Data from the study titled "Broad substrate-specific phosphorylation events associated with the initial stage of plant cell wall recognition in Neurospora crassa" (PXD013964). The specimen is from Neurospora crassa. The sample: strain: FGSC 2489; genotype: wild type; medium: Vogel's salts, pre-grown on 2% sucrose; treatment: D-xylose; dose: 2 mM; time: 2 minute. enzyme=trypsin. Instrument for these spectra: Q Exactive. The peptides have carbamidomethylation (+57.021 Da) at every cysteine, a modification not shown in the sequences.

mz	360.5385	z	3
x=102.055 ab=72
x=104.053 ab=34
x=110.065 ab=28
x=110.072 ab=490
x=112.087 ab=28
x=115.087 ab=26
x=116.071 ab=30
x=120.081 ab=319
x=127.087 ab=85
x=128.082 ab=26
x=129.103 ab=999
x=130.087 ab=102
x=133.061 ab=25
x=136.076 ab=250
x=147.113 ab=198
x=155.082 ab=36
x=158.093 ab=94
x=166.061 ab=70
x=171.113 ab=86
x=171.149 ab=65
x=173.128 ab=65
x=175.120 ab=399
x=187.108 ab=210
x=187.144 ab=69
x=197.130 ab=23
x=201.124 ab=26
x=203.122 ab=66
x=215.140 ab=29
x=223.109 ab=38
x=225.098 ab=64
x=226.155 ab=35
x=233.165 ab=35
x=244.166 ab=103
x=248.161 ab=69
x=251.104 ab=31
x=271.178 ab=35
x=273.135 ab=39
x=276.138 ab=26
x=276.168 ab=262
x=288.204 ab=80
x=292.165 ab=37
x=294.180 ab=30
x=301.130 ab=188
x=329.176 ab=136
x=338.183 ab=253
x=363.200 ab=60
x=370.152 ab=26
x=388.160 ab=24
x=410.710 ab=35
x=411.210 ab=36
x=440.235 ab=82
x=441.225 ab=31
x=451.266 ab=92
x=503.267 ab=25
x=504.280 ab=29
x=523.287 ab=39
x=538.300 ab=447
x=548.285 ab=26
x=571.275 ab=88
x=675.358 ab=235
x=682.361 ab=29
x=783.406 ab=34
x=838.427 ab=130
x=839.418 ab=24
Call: LKYHSYLR
Est. probability: 0.99
Close rivals: none in contention
PTMs: none; Chemical formula: C51H78N14O12; Calculated monoisotopic mass: 1078.5924 Da; Matched intensity: 40%; Backbone bonds with an ion: 6 of 7; Neutral mass: 1078.594 Da; Residues the ladder does not order: L1-K2
What each peak is: imm. H at 110.072, imm. R-NH3 at 112.087, imm. Y at 136.076, y1-NH3 at 158.093, y1 at 175.120, y2-NH3 at 271.178, y2 at 288.204, y5-H2O++ at 329.176, y5++ at 338.183, YHS-H2O internal at 370.152, YHS internal at 388.160, y6-H2O++ at 410.710, y6-H2O++ iso1 at 411.210, y3 at 451.266, y4 at 538.300, y5 at 675.358, y6 at 838.427